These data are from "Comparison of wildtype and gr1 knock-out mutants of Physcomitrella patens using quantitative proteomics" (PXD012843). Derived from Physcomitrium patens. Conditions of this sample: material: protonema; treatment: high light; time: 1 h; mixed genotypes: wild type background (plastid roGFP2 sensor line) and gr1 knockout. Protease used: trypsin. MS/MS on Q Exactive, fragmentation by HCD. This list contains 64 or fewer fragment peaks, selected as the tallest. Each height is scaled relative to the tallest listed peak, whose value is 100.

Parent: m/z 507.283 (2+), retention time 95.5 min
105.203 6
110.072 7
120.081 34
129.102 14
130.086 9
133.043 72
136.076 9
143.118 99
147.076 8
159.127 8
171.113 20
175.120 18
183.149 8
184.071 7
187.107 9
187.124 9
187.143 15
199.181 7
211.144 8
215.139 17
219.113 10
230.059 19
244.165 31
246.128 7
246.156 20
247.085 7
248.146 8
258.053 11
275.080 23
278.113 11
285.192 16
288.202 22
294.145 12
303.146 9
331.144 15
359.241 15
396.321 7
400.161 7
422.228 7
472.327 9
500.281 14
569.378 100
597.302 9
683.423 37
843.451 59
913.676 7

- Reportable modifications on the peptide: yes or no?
  Yes, the peptide has carbamidomethylation on C3.

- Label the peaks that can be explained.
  [(175.120, "y1"), (246.156, "y2"), (359.241, "y3"), (472.327, "y4"), (569.378, "y5"), (285.192, "y5(2+)"), (683.423, "y6"), (843.451, "y7"), (422.228, "y7(2+)"), (171.113, "b2"), (331.144, "b3"), (143.118, "a2"), (303.146, "a3"), (183.149, "PI-CO internal"), (211.144, "PI internal"), (247.085, "C[Carbamidomethyl]N-CO internal"), (275.080, "C[Carbamidomethyl]N internal"), (133.043, "immonium C(cam)")]

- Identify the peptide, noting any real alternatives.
  GIC[Carbamidomethyl]NPIIAR (very high)